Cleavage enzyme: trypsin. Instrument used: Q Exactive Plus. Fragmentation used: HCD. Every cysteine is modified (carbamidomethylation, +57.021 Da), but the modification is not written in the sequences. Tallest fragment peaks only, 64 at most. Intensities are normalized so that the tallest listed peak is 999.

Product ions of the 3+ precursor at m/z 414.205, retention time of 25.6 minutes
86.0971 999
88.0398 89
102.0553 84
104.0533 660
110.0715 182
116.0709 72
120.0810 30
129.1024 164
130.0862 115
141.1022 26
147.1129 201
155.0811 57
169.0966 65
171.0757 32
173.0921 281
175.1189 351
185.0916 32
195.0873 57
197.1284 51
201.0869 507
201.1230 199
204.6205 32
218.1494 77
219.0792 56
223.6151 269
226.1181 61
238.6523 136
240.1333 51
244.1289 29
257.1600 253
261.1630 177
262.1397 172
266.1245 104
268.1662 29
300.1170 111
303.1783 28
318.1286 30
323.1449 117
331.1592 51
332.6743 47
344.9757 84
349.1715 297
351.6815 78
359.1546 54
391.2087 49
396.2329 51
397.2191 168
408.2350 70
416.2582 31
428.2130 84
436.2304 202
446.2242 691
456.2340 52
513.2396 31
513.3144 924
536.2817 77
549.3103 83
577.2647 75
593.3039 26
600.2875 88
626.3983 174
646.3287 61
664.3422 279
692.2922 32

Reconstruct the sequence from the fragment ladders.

Precursor record: m/z 414.205 | charge 3+ | neutral mass 1239.593 Da.

y series, C-terminal end first, starting from the mass of water plus a proton (19.018):
y1 147.1129: +128.0951 = K
y2 262.1397: +115.0268 = D
y3 349.1715: +87.0318 = S
y4 446.2242: +97.0527 = P
y5 577.2647: +131.0405 = M
y6 692.2922: +115.0275 = D
Difference between MH+ and the last y ion: 548.31 = residues left unassigned

b series, reading in from the N-terminus, initial value a proton (1.007):
b ion 266.1245: +265.1172 = a gap (could be H + Q, in either order)
b ion 323.1449: +57.0204 = G
b ion 436.2304: +113.0855 = L/I
b ion 549.3103: +113.0799 = L/I
b ion 664.3422: +115.0319 = D

These singly charged ions give only part of the sequence: <gap 265.1172>GLLDMPSDK. Any L could be I.

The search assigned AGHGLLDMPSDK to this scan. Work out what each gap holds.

AGH weighs 265.117, for the gap of 265.1172.
The whole peptide comes to 1239.592 Da, against 1239.593 measured.

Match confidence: near certain
Fragment assignments: y1 147.1129 | y2 262.1397 | y3 349.1715 | y4 446.2242 | y4++ 223.6151 | y5 577.2647 | y6 692.2922 | b3 266.1245 | b4 323.1449 | b5 436.2304 | b6 549.3103 | b7 664.3422 | b7++ 332.6743 | y1-H2O 129.1024 | y1-NH3 130.0862 | y2-H2O 244.1289 | y3-H2O 331.1592 | y4-H2O 428.2130 | b7-H2O 646.3287 | a5 408.2350 | internal PS 185.0916 | internal GH 195.0873 | internal PSD 300.1170 | immonium L/I 86.0971 | immonium D 88.0398 | immonium M 104.0533 | immonium H 110.0715